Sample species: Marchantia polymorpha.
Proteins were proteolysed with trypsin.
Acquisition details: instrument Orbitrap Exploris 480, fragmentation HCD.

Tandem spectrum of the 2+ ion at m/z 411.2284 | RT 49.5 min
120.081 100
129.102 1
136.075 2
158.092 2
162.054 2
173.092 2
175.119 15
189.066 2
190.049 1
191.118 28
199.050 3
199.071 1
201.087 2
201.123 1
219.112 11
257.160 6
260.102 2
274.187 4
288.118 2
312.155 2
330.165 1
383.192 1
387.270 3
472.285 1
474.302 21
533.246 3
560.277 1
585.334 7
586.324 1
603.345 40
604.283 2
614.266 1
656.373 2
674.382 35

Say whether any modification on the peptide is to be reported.
No, none.

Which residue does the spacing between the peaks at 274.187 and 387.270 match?
Here the gap is 113.083, a match for leucine or isoleucine (L/I) with its residue mass of 113.084.

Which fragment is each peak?
mz,ion
175.119,y1
274.187,y2
387.270,y3
474.302,y4
603.345,y5
674.382,y6
219.112,b2
158.092,y1-NH3
257.160,y2-NH3
585.334,y5-H2O
586.324,y5-NH3
656.373,y6-H2O
191.118,a2
173.092,internal AE-CO
201.087,internal AE
201.123,internal SI
288.118,internal AES
312.155,internal ESI-H2O
330.165,internal ESI
120.081,imm(F)

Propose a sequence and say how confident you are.
* FAESIVR (0.99)

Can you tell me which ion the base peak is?
The peak at m/z 120.081 belongs to imm(F), i.e. the immonium ion of phenylalanine.

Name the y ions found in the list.
y1, y2, y3, y4, y5 and y6.

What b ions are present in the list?
b2.